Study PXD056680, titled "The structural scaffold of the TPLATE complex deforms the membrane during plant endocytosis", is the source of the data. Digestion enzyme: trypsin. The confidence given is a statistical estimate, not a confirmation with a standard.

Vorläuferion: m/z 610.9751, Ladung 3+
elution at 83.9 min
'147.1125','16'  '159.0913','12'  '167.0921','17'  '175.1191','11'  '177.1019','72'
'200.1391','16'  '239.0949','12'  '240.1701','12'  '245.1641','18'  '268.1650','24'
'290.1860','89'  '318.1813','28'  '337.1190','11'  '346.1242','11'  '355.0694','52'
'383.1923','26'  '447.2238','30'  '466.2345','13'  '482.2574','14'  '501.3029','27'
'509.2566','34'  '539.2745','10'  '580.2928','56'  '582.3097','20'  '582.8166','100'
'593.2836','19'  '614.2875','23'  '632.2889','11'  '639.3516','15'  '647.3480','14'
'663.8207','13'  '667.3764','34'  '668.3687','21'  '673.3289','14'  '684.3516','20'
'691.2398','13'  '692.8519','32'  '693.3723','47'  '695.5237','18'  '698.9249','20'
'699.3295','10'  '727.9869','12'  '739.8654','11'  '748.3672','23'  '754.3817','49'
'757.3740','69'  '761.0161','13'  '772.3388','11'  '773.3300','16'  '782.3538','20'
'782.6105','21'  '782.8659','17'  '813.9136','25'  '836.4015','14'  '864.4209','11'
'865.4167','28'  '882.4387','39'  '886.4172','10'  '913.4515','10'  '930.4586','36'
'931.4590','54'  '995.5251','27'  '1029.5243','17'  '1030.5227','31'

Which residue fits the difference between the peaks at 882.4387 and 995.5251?
The spacing comes out at 113.0864. That corresponds to leucine or isoleucine (L/I), residue mass 113.0841.

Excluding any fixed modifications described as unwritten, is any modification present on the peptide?
Yes, list carbamidomethylation on the N-terminus.

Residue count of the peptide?
15 amino acid residues.

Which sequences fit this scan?
1. [Carbamidomethyl]-FLEFNQLQDGGHQLK, 85%

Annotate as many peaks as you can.
147.1125 [y1]; 639.3516 [y6]; 754.3817 [y7]; 882.4387 [y8]; 995.5251 [y9]; 692.8519 [y12++]; 757.3740 [y13++]; 813.9136 [y14++]; 318.1813 [b2]; 447.2238 [b3]; 836.4015 [b6]; 864.4209 [y8-H2O]; 865.4167 [y8-NH3]; 748.3672 [y13-H2O++]; 931.4590 [b7-H2O]; 177.1019 [a1]; 290.1860 [a2]

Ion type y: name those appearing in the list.
y1, y6, y7, y8, y9, y12, y13 and y14.